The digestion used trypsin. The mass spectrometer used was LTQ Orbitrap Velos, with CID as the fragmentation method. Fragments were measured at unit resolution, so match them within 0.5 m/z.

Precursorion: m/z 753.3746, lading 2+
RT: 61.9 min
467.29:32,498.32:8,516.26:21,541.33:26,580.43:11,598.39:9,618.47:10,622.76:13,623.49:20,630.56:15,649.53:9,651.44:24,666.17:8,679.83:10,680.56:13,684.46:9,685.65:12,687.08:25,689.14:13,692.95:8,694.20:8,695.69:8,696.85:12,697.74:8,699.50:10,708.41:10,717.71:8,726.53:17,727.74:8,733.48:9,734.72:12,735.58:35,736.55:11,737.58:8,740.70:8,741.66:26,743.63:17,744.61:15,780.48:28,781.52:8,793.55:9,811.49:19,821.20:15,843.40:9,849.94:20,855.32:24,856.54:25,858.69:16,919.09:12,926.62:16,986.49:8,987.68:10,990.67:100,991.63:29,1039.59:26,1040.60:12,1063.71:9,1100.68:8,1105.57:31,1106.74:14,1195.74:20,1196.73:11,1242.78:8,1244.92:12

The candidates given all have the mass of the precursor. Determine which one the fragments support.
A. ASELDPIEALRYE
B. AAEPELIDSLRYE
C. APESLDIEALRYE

A, peptide ASELDPIEALRYE. b and y ions matched in the spectrum: 15 for A, 9 for B and 13 for C.

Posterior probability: 99%
Ions assigned:
y3+	467.29
y4+	580.43
y5+	651.44
y6+	780.48
y8+	990.67
y9+	1105.57
b5+	516.26
b7+	726.53
b8+	855.32
b9+	926.62
b10+	1039.59
b11+	1195.74
b5-H2O+	498.32
b7-H2O+	708.41
y6+ isotope	781.52
y8+ isotope	991.63
b10+ isotope	1040.60
y9+ isotope	1106.74
b11+ isotope	1196.73